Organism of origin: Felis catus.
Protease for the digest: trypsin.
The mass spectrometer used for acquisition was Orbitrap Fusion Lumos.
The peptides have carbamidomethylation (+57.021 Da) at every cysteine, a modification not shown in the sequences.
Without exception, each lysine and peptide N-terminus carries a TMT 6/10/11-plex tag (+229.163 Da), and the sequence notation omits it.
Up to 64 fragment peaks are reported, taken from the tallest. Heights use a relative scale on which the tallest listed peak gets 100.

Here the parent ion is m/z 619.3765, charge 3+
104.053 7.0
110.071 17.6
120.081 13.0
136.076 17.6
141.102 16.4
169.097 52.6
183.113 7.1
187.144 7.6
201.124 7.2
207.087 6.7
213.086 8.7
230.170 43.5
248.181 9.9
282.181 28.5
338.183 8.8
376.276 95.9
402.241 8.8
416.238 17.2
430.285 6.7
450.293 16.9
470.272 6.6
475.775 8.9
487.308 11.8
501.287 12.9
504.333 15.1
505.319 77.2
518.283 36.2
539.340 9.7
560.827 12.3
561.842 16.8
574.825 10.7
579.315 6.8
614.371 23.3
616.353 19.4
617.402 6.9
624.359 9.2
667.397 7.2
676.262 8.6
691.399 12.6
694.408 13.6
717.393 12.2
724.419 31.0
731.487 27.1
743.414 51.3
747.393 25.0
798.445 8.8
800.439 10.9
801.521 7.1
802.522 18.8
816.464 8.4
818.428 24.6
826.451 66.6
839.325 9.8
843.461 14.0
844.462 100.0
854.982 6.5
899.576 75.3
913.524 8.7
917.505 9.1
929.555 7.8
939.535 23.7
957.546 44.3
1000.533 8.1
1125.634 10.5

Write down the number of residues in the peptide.
The peptide has 13 residues.

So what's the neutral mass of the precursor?
The calculation (m/z − 1.00728) × 3 returns 1855.108 Da.

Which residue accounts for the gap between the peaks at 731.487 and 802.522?
That is a gap of 71.035, so it matches alanine (A) (residue mass 71.037).

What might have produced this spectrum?
PSSIETIPAIIEK - very strong

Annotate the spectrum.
[(844.462, "b6"), (376.276, "y1"), (505.319, "y2"), (899.576, "y6"), (826.451, "b6-H2O"), (169.097, "internal PA"), (743.414, "b5"), (957.546, "b7"), (230.170, "cleaved tag"), (282.181, "internal IPA"), (731.487, "y4"), (939.535, "b7-H2O"), (614.371, "b4"), (802.522, "y5"), (450.293, "y6++"), (141.102, "internal PA-CO"), (501.287, "b3"), (487.308, "y2-H2O"), (1125.634, "b9"), (816.464, "a6"), (929.555, "a7"), (201.124, "internal SI"), (183.113, "internal SI-H2O")]